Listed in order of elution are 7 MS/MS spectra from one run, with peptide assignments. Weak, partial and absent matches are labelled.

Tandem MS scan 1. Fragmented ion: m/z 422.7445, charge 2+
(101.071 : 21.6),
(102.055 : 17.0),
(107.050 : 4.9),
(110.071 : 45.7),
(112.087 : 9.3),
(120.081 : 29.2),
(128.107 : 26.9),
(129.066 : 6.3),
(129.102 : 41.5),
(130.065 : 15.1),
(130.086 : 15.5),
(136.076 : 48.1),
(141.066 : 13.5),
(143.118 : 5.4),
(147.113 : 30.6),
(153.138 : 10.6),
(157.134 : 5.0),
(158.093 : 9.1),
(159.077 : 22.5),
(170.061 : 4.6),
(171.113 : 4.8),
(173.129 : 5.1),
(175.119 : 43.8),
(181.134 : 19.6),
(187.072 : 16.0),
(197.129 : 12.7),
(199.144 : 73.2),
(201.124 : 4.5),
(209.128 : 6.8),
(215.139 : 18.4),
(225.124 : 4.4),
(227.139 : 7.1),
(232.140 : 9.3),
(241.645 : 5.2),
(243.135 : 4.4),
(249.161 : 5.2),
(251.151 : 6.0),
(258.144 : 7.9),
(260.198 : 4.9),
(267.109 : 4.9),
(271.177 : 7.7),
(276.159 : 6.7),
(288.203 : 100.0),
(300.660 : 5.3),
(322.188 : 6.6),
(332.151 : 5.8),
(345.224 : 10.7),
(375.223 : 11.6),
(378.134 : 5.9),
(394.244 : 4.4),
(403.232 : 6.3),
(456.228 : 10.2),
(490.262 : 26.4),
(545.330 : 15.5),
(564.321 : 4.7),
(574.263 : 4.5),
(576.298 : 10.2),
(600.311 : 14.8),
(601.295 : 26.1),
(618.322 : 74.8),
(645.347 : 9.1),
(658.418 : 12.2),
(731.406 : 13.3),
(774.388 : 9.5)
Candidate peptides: {"GELGIVEK": 0.85, "other": 0.15}
Elemental formula: C37H65N9O13
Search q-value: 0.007
Order not shown by the fragments: G1-E2, G4-I5
Assigned peaks:
(101.071 : 21.6) = unknown,
(102.055 : 17.0) = E immonium,
(107.050 : 4.9) = unknown,
(110.071 : 45.7) = unknown,
(112.087 : 9.3) = unknown,
(120.081 : 29.2) = unknown,
(128.107 : 26.9) = unknown,
(129.066 : 6.3) = unknown,
(129.102 : 41.5) = y1-H2O+,
(130.065 : 15.1) = unknown,
(130.086 : 15.5) = y1-NH3+,
(136.076 : 48.1) = unknown,
(141.066 : 13.5) = unknown,
(143.118 : 5.4) = unknown,
(147.113 : 30.6) = y1+,
(153.138 : 10.6) = unknown,
(157.134 : 5.0) = unknown,
(158.093 : 9.1) = unknown,
(159.077 : 22.5) = a2+,
(170.061 : 4.6) = unknown,
(171.113 : 4.8) = unknown,
(173.129 : 5.1) = unknown,
(175.119 : 43.8) = unknown,
(181.134 : 19.6) = unknown,
(187.072 : 16.0) = b2+,
(197.129 : 12.7) = unknown,
(199.144 : 73.2) = unknown,
(201.124 : 4.5) = unknown,
(209.128 : 6.8) = unknown,
(215.139 : 18.4) = unknown,
(225.124 : 4.4) = unknown,
(227.139 : 7.1) = unknown,
(232.140 : 9.3) = unknown,
(241.645 : 5.2) = unknown,
(243.135 : 4.4) = unknown,
(249.161 : 5.2) = unknown,
(251.151 : 6.0) = unknown,
(258.144 : 7.9) = y2-H2O+,
(260.198 : 4.9) = unknown,
(267.109 : 4.9) = unknown,
(271.177 : 7.7) = unknown,
(276.159 : 6.7) = y2+,
(288.203 : 100.0) = unknown,
(300.660 : 5.3) = unknown,
(322.188 : 6.6) = unknown,
(332.151 : 5.8) = unknown,
(345.224 : 10.7) = unknown,
(375.223 : 11.6) = y3+,
(378.134 : 5.9) = unknown,
(394.244 : 4.4) = unknown,
(403.232 : 6.3) = unknown,
(456.228 : 10.2) = unknown,
(490.262 : 26.4) = unknown,
(545.330 : 15.5) = y5+,
(564.321 : 4.7) = unknown,
(574.263 : 4.5) = unknown,
(576.298 : 10.2) = unknown,
(600.311 : 14.8) = unknown,
(601.295 : 26.1) = unknown,
(618.322 : 74.8) = unknown,
(645.347 : 9.1) = unknown,
(658.418 : 12.2) = y6+,
(731.406 : 13.3) = unknown,
(774.388 : 9.5) = unknown

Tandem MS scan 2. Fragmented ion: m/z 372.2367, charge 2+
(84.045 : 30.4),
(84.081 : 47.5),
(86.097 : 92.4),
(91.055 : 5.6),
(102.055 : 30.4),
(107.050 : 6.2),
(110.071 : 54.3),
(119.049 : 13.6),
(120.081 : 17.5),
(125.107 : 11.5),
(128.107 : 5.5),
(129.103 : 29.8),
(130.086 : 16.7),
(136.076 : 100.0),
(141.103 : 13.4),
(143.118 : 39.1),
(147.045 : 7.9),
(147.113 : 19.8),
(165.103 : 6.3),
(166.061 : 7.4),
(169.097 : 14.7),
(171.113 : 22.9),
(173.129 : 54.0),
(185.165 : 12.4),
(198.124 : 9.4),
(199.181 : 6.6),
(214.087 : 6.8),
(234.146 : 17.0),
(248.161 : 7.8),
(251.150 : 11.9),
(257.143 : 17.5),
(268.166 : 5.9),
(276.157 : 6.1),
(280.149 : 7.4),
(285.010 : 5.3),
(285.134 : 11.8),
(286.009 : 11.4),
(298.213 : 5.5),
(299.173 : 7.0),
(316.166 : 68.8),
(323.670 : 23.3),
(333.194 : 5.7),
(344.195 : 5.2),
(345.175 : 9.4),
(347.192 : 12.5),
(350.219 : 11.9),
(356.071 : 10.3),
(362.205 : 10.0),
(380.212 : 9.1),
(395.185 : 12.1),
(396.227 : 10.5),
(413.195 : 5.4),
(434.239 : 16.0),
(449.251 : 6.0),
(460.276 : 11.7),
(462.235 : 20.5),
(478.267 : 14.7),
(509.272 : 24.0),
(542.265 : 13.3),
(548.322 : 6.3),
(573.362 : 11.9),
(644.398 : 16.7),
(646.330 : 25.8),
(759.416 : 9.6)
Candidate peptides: {"VAILAEK": 0.60, "VALLAEK": 0.30}
The sequence fits with Ile and with Leu.
Assigned peaks for the leading candidate:
(84.045 : 30.4) = E-H2O immonium,
(84.081 : 47.5) = K-NH3 immonium,
(86.097 : 92.4) = L/I immonium,
(91.055 : 5.6) = unknown,
(102.055 : 30.4) = E immonium,
(107.050 : 6.2) = unknown,
(110.071 : 54.3) = unknown,
(119.049 : 13.6) = unknown,
(120.081 : 17.5) = unknown,
(125.107 : 11.5) = unknown,
(128.107 : 5.5) = unknown,
(129.103 : 29.8) = y1-H2O+,
(130.086 : 16.7) = y1-NH3+,
(136.076 : 100.0) = unknown,
(141.103 : 13.4) = unknown,
(143.118 : 39.1) = a2+,
(147.045 : 7.9) = unknown,
(147.113 : 19.8) = y1+,
(165.103 : 6.3) = unknown,
(166.061 : 7.4) = unknown,
(169.097 : 14.7) = unknown,
(171.113 : 22.9) = b2+,
(173.129 : 54.0) = unknown,
(185.165 : 12.4) = unknown,
(198.124 : 9.4) = unknown,
(199.181 : 6.6) = unknown,
(214.087 : 6.8) = unknown,
(234.146 : 17.0) = unknown,
(248.161 : 7.8) = unknown,
(251.150 : 11.9) = unknown,
(257.143 : 17.5) = unknown,
(268.166 : 5.9) = unknown,
(276.157 : 6.1) = y2+,
(280.149 : 7.4) = unknown,
(285.010 : 5.3) = unknown,
(285.134 : 11.8) = unknown,
(286.009 : 11.4) = unknown,
(298.213 : 5.5) = internal-AIL,
(299.173 : 7.0) = unknown,
(316.166 : 68.8) = unknown,
(323.670 : 23.3) = unknown,
(333.194 : 5.7) = unknown,
(344.195 : 5.2) = unknown,
(345.175 : 9.4) = unknown,
(347.192 : 12.5) = y3+,
(350.219 : 11.9) = unknown,
(356.071 : 10.3) = unknown,
(362.205 : 10.0) = unknown,
(380.212 : 9.1) = unknown,
(395.185 : 12.1) = unknown,
(396.227 : 10.5) = unknown,
(413.195 : 5.4) = unknown,
(434.239 : 16.0) = unknown,
(449.251 : 6.0) = unknown,
(460.276 : 11.7) = y4+,
(462.235 : 20.5) = unknown,
(478.267 : 14.7) = unknown,
(509.272 : 24.0) = unknown,
(542.265 : 13.3) = unknown,
(548.322 : 6.3) = unknown,
(573.362 : 11.9) = y5+,
(644.398 : 16.7) = y6+,
(646.330 : 25.8) = unknown,
(759.416 : 9.6) = unknown

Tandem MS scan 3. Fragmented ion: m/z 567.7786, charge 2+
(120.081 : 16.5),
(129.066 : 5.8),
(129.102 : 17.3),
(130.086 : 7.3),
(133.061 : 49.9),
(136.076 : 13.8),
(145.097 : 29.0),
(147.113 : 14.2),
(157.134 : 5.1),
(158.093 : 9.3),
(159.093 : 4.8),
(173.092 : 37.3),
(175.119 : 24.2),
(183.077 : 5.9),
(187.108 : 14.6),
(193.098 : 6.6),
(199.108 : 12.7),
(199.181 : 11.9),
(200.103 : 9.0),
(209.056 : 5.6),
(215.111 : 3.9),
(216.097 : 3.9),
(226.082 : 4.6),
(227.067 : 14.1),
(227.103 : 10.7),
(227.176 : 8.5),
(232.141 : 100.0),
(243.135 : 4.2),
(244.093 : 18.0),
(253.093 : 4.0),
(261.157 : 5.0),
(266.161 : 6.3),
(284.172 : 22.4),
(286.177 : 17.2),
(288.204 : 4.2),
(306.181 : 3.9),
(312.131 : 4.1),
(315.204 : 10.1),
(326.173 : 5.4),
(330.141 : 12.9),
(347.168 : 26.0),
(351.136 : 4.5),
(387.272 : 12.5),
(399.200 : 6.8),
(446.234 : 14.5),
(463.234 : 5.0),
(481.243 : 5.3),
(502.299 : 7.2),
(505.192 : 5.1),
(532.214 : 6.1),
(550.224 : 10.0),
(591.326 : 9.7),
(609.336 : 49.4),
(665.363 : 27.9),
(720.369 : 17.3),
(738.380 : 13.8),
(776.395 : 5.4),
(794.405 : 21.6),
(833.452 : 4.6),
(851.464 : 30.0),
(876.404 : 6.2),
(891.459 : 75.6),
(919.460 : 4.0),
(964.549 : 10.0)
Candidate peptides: {"DQPEYDVIR": 0.90}
Elemental formula: C49H75N13O18
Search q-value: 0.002
Protein match: Thioredoxin domain-containing protein (A0A8R2AG19)
Organism: Bombyx mori
Order not shown by the fragments: D1-Q2
Assigned peaks:
(120.081 : 16.5) = unknown,
(129.066 : 5.8) = unknown,
(129.102 : 17.3) = unknown,
(130.086 : 7.3) = unknown,
(133.061 : 49.9) = unknown,
(136.076 : 13.8) = Y immonium,
(145.097 : 29.0) = unknown,
(147.113 : 14.2) = unknown,
(157.134 : 5.1) = unknown,
(158.093 : 9.3) = y1-NH3+,
(159.093 : 4.8) = unknown,
(173.092 : 37.3) = unknown,
(175.119 : 24.2) = y1+,
(183.077 : 5.9) = unknown,
(187.108 : 14.6) = unknown,
(193.098 : 6.6) = unknown,
(199.108 : 12.7) = unknown,
(199.181 : 11.9) = unknown,
(200.103 : 9.0) = unknown,
(209.056 : 5.6) = unknown,
(215.111 : 3.9) = unknown,
(216.097 : 3.9) = a2+,
(226.082 : 4.6) = b2-H2O+,
(227.067 : 14.1) = b2-NH3+,
(227.103 : 10.7) = unknown,
(227.176 : 8.5) = unknown,
(232.141 : 100.0) = unknown,
(243.135 : 4.2) = unknown,
(244.093 : 18.0) = b2+,
(253.093 : 4.0) = unknown,
(261.157 : 5.0) = unknown,
(266.161 : 6.3) = unknown,
(284.172 : 22.4) = unknown,
(286.177 : 17.2) = unknown,
(288.204 : 4.2) = y2+,
(306.181 : 3.9) = unknown,
(312.131 : 4.1) = unknown,
(315.204 : 10.1) = unknown,
(326.173 : 5.4) = unknown,
(330.141 : 12.9) = unknown,
(347.168 : 26.0) = unknown,
(351.136 : 4.5) = unknown,
(387.272 : 12.5) = y3+,
(399.200 : 6.8) = unknown,
(446.234 : 14.5) = y7++,
(463.234 : 5.0) = unknown,
(481.243 : 5.3) = unknown,
(502.299 : 7.2) = y4+,
(505.192 : 5.1) = internal-PEYD,
(532.214 : 6.1) = unknown,
(550.224 : 10.0) = unknown,
(591.326 : 9.7) = unknown,
(609.336 : 49.4) = unknown,
(665.363 : 27.9) = y5+,
(720.369 : 17.3) = unknown,
(738.380 : 13.8) = unknown,
(776.395 : 5.4) = y6-H2O+,
(794.405 : 21.6) = y6+,
(833.452 : 4.6) = unknown,
(851.464 : 30.0) = unknown,
(876.404 : 6.2) = unknown,
(891.459 : 75.6) = y7+,
(919.460 : 4.0) = unknown,
(964.549 : 10.0) = unknown

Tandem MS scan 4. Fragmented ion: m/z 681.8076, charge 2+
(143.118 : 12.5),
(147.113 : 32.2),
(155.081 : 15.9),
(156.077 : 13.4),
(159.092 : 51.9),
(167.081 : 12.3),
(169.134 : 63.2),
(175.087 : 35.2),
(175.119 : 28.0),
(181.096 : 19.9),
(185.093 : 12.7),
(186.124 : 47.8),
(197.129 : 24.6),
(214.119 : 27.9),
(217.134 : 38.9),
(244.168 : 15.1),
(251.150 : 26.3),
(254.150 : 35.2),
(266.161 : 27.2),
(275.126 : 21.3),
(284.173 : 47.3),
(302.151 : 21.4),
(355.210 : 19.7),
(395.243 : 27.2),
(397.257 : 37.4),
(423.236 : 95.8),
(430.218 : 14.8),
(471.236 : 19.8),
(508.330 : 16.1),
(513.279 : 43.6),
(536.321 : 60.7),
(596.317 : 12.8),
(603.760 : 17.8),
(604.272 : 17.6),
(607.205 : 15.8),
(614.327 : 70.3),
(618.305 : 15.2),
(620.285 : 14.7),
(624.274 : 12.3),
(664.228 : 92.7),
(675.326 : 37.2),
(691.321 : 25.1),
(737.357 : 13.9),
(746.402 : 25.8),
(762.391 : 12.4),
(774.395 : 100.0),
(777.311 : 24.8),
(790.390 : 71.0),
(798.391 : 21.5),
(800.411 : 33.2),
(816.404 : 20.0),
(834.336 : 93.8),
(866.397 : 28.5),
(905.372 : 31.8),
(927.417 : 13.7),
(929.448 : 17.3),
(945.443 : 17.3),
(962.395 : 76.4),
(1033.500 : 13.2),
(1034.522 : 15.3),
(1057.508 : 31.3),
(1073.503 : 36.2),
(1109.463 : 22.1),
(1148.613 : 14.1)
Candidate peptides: no confident match

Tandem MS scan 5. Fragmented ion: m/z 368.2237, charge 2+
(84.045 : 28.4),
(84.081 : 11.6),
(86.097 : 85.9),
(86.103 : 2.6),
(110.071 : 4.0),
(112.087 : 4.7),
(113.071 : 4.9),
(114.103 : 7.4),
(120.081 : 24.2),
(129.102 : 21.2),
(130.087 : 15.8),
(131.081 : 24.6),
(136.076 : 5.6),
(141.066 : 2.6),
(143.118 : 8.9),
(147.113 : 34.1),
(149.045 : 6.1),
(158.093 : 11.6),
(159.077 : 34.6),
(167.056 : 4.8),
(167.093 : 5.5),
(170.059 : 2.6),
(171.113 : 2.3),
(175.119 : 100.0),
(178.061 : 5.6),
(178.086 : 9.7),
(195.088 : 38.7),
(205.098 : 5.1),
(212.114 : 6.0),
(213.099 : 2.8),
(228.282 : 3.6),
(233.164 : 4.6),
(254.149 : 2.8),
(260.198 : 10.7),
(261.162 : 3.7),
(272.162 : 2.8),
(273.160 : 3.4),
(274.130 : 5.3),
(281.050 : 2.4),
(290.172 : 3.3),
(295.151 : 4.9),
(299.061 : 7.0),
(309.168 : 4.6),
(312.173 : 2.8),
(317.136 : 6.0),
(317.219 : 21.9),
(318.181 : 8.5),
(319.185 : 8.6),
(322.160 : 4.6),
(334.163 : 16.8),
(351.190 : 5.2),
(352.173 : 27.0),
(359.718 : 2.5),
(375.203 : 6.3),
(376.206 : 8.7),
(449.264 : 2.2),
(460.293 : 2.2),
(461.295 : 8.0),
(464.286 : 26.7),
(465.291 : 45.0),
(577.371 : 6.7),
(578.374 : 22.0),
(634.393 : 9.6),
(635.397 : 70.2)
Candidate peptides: {"TGLFGLK": 0.95}
Elemental formula: C35H58N8O9
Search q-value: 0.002
Order not shown by the fragments: none
Assigned peaks:
(84.045 : 28.4) = unknown,
(84.081 : 11.6) = K-NH3 immonium,
(86.097 : 85.9) = L/I immonium,
(86.103 : 2.6) = unknown,
(110.071 : 4.0) = unknown,
(112.087 : 4.7) = unknown,
(113.071 : 4.9) = unknown,
(114.103 : 7.4) = unknown,
(120.081 : 24.2) = F immonium,
(129.102 : 21.2) = y1-H2O+,
(130.087 : 15.8) = y1-NH3+,
(131.081 : 24.6) = a2+,
(136.076 : 5.6) = unknown,
(141.066 : 2.6) = b2-H2O+,
(143.118 : 8.9) = unknown,
(147.113 : 34.1) = y1+,
(149.045 : 6.1) = unknown,
(158.093 : 11.6) = unknown,
(159.077 : 34.6) = b2+,
(167.056 : 4.8) = unknown,
(167.093 : 5.5) = unknown,
(170.059 : 2.6) = unknown,
(171.113 : 2.3) = unknown,
(175.119 : 100.0) = unknown,
(178.061 : 5.6) = unknown,
(178.086 : 9.7) = unknown,
(195.088 : 38.7) = unknown,
(205.098 : 5.1) = unknown,
(212.114 : 6.0) = unknown,
(213.099 : 2.8) = unknown,
(228.282 : 3.6) = unknown,
(233.164 : 4.6) = unknown,
(254.149 : 2.8) = b3-H2O+,
(260.198 : 10.7) = y2+,
(261.162 : 3.7) = unknown,
(272.162 : 2.8) = b3+,
(273.160 : 3.4) = unknown,
(274.130 : 5.3) = unknown,
(281.050 : 2.4) = unknown,
(290.172 : 3.3) = unknown,
(295.151 : 4.9) = unknown,
(299.061 : 7.0) = unknown,
(309.168 : 4.6) = unknown,
(312.173 : 2.8) = unknown,
(317.136 : 6.0) = unknown,
(317.219 : 21.9) = y3+,
(318.181 : 8.5) = internal-GLF,
(319.185 : 8.6) = unknown,
(322.160 : 4.6) = unknown,
(334.163 : 16.8) = unknown,
(351.190 : 5.2) = unknown,
(352.173 : 27.0) = unknown,
(359.718 : 2.5) = unknown,
(375.203 : 6.3) = internal-GLFG,
(376.206 : 8.7) = unknown,
(449.264 : 2.2) = unknown,
(460.293 : 2.2) = unknown,
(461.295 : 8.0) = unknown,
(464.286 : 26.7) = y4+,
(465.291 : 45.0) = unknown,
(577.371 : 6.7) = y5+,
(578.374 : 22.0) = unknown,
(634.393 : 9.6) = y6+,
(635.397 : 70.2) = unknown

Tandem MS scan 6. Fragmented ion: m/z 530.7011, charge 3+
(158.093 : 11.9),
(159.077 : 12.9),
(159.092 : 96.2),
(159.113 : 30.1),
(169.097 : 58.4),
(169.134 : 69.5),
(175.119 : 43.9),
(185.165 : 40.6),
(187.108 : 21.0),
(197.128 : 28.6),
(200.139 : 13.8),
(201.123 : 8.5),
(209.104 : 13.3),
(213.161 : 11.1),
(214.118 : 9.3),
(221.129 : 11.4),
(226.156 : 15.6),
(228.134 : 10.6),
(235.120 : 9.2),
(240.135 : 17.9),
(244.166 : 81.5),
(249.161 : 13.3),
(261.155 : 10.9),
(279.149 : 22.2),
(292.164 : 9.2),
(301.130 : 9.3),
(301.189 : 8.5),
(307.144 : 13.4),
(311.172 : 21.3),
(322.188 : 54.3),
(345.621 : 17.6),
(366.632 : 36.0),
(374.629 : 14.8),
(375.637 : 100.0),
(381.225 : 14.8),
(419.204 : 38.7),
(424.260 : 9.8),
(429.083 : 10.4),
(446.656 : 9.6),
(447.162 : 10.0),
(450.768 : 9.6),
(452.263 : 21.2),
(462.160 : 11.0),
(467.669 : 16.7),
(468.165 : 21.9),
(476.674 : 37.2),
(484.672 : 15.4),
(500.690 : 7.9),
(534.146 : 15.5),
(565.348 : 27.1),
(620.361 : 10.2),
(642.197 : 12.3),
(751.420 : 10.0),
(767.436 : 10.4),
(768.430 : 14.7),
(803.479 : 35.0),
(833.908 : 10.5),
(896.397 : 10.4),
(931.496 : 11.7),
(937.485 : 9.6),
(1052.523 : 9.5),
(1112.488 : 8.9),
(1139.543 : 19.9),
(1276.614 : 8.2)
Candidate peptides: unidentified

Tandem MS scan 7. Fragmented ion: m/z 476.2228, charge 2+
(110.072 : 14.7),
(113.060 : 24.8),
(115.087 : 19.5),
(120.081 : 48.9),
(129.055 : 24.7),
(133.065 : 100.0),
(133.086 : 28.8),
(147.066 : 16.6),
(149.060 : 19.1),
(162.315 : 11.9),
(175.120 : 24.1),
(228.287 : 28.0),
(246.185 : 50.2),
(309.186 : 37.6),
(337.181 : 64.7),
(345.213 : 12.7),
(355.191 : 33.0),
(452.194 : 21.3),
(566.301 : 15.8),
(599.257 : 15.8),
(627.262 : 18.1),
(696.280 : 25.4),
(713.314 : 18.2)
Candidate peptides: no reliable match

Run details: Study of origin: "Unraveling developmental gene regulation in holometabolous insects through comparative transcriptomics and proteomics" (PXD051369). Species sampled: Bombyx mori. Sample conditions: material: whole animal; time: egg, freshly laid (white); stage: egg. Cleavage enzyme: trypsin. Spectra from Orbitrap Exploris 480, fragmentation method HCD.